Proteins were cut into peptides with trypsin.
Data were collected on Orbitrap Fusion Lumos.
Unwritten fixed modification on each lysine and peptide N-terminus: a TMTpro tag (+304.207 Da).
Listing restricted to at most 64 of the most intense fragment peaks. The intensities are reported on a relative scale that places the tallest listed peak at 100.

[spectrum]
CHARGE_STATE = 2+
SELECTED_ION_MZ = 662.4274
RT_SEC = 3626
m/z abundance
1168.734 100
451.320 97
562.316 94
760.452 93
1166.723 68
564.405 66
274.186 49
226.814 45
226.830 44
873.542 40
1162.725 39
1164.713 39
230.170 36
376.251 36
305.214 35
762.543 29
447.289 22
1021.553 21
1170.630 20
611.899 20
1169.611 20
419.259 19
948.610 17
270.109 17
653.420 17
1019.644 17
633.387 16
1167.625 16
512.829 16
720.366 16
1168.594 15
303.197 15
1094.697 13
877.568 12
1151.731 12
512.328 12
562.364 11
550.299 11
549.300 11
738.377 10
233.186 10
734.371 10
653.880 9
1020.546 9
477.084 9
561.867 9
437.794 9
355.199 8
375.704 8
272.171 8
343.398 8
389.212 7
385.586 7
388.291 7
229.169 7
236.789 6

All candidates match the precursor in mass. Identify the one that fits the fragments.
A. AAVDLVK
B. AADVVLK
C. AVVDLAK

Option B. Matched b and y ion counts: 6 for A, 10 for B and 4 for C.

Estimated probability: 95%
Annotated peaks:
451.32	y1
564.41	y2
762.54	y4
877.57	y5
948.61	y6
376.25	b1
447.29	b2
562.32	b3
760.45	b5
873.54	b6
653.42	p-18^2+
305.21	intact tag